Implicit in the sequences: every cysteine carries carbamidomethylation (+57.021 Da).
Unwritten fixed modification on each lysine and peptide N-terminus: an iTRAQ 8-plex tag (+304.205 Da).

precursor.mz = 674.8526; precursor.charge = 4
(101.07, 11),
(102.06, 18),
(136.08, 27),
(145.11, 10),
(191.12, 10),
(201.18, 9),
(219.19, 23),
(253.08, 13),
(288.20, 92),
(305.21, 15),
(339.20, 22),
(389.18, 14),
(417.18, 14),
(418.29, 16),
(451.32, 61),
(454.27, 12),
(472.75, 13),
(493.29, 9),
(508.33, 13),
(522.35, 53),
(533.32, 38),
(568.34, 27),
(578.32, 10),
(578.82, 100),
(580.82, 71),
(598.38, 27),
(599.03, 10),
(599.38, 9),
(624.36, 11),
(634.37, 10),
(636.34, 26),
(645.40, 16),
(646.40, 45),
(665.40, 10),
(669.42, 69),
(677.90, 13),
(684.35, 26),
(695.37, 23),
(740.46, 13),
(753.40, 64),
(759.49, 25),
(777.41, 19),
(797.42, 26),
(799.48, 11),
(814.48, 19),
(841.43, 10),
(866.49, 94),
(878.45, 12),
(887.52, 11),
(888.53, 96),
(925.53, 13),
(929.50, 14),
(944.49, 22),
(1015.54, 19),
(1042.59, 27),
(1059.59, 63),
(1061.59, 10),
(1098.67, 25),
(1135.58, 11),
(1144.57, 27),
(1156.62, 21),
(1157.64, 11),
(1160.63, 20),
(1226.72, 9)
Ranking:
1. YESIFAEYTQPDGFVHGK - confident
Modified residues: only the fixed ones
Chemical formula: C111[13C]14H182N28[15N]2O36
Mass error: +2.6 ppm
Intensity explained: 26%
Backbone bonds with an ion: 10 of 17
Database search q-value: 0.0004
Stretches of unproven order: Y1-S3, T9-Q10, P11-V15
Ion assignments: 451.32 y_1; 508.33 y_2; 645.40 y_3; 1160.63 y_8; 580.82 y_8(2+); 695.37 y_10(2+); 841.43 y_12(2+); 684.35 b_3; 797.42 b_4; 944.49 b_5; 1015.54 b_6; 1144.57 b_7; 636.34 y_9-NH3(2+); 417.18 int PDGF; 101.07 Q immonium; 102.06 E immonium; 136.08 Y immonium; 305.21 tag ion

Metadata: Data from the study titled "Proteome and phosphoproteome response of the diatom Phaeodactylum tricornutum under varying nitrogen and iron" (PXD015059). Taxon: Phaeodactylum tricornutum. Recorded for this sample: material: cells. Digestion enzyme: trypsin. Source instrument: LTQ Orbitrap Velos.